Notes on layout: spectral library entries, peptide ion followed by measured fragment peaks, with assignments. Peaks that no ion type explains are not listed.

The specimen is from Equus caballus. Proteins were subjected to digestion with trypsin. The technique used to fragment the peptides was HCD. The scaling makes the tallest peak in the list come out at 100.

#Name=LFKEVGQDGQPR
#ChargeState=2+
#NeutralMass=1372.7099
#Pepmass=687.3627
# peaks
158.092; 4 "y(1)-NH3" / 175.119; 17 "y(1)" / 186.087; 4 "internal GQ" / 233.165; 37 "a(2)" / 240.134; 15 "internal KE-H2O" / 255.145; 20 "y(2)-NH3"
258.144; 4 "internal KE" / 261.159; 5 "b(2)" / 272.172; 28 "y(2)" / 276.170; 16 "internal FK" / 286.141; 3 "internal EVG" / 357.211; 4 "internal KEV"
405.212; 4 "internal FKE" / 457.252; 73 "y(4)" / 500.284; 5 "b(4)-H2O" / 518.296; 28 "b(4)" / 548.776; 4 "y(10)-NH3 2+" / 557.284; 31 "y(10) 2+"
572.279; 15 "y(5)" / 617.365; 4 "b(5)" / 630.818; 5 "y(11) 2+" / 700.343; 5 "y(6)" / 740.339; 5 "y(7)-NH3" / 757.359; 97 "y(7)"
856.426; 100 "y(8)" / 967.461; 11 "y(9)-H2O" / 985.468; 91 "y(9)" / 1113.575; 28 "y(10)"
//
Probability: 0.99

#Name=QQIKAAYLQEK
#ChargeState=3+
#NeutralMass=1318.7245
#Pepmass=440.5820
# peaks
147.113; 53 "y(1)" / 207.113; 22 "internal AY-CO" / 230.114; 11 "internal QE-CO" / 235.107; 18 "internal AY" / 239.114; 100 "b(2)-H2O" / 240.097; 68 "b(2)-NH3"
242.150; 39 "internal QI" / 242.186; 19 "internal IK" / 257.124; 10 "b(2)" / 258.108; 28 "internal QE" / 258.144; 64 "y(2)-H2O" / 271.177; 10 "internal KAA"
276.153; 41 "y(2)" / 306.145; 22 "internal AAY" / 352.197; 32 "b(3)-H2O" / 353.180; 15 "b(3)-NH3" / 371.194; 13 "internal LQE" / 386.203; 66 "y(3)-H2O"
387.186; 93 "y(3)-NH3" / 404.215; 33 "y(3)" / 434.239; 17 "internal KAAY" / 480.294; 12 "b(4)-H2O" / 481.276; 10 "b(4)-NH3" / 517.298; 84 "y(4)"
552.315; 47 "b(5)-NH3" / 623.351; 24 "b(6)-NH3" / 680.362; 34 "y(5)" / 751.400; 26 "y(6)" / 822.438; 26 "y(7)"
//
Probability: 0.99

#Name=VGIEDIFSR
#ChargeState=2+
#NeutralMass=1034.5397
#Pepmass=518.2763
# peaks
143.118; 26 "internal GI-CO" / 157.097; 13 "b(2)" / 158.092; 8 "y(1)-NH3" / 171.113; 10 "internal GI" / 175.119; 29 "y(1)" / 201.123; 7 "internal DI-CO"
207.113; 4 "internal FS-CO" / 215.139; 12 "internal IE-CO" / 227.065; 2 "internal ED-H2O" / 229.117; 4 "internal DI" / 233.164; 4 "internal IF-CO" / 235.107; 4 "internal FS"
243.133; 7 "internal IE" / 245.076; 9 "internal ED" / 245.124; 13 "y(2)-NH3" / 261.159; 2 "internal IF" / 262.151; 13 "y(2)" / 270.180; 4 "b(3)"
300.155; 3 "internal GIE" / 340.149; 3 "internal IED-H2O" / 358.160; 11 "internal IED" / 392.192; 13 "y(3)-NH3" / 409.219; 29 "y(3)" / 415.182; 6 "internal GIED"
504.289; 3 "y(4)-H2O" / 505.279; 2 "y(4)-NH3" / 522.303; 74 "y(4)" / 619.321; 3 "y(5)-H2O" / 620.308; 3 "y(5)-NH3" / 637.329; 67 "y(5)"
748.361; 16 "y(6)-H2O" / 766.372; 100 "y(6)" / 879.457; 19 "y(7)" / 918.468; 4 "y(8)-H2O" / 936.478; 85 "y(8)"
//
Probability: 0.99